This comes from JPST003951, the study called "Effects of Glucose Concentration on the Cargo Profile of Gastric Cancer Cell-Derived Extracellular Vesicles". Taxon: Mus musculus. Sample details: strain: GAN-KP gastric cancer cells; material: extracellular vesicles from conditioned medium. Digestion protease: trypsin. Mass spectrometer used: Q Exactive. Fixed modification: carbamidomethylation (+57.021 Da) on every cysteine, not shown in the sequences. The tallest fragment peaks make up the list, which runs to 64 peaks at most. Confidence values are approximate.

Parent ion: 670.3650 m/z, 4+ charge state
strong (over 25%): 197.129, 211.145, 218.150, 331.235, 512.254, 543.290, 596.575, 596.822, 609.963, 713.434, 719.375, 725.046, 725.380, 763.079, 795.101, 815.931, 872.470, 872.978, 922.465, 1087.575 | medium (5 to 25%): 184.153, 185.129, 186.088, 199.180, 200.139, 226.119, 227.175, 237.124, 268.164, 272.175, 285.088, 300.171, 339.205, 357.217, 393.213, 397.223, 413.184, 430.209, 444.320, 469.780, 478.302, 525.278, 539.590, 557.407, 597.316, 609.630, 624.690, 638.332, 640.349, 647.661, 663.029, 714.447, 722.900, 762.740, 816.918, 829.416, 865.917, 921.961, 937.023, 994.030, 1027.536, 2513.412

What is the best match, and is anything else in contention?
[Gln->pyro-Glu]-QLAPIWDKLGETYKDHENIIIAK
Posterior probability: 99%

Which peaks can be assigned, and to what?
{"197.129": "a(2)+", "200.139": "y(2)-H2O+", "218.150": "y(2)+", "268.164": "a(3)+", "331.235": "y(3)+", "357.217": "internal DKL", "393.213": "b(4)+", "397.223": "internal PIW", "430.209": "internal WDK", "444.320": "y(4)+", "512.254": "internal PIWD", "525.278": "y(13)+++", "557.407": "y(5)+", "596.575": "y(20)++++", "596.822": "y(20)++++ 13C", "624.690": "y(16)+++", "640.349": "internal PIWDK", "663.029": "y(17)+++", "722.900": "y(12)++", "725.046": "y(18)+++", "725.380": "y(18)+++ 13C", "762.740": "y(19)+++", "795.101": "y(20)+++", "815.931": "y(14)++", "872.470": "y(15)++", "872.978": "y(15)++ 13C", "994.030": "y(17)++", "1087.575": "b(10)-H2O+"}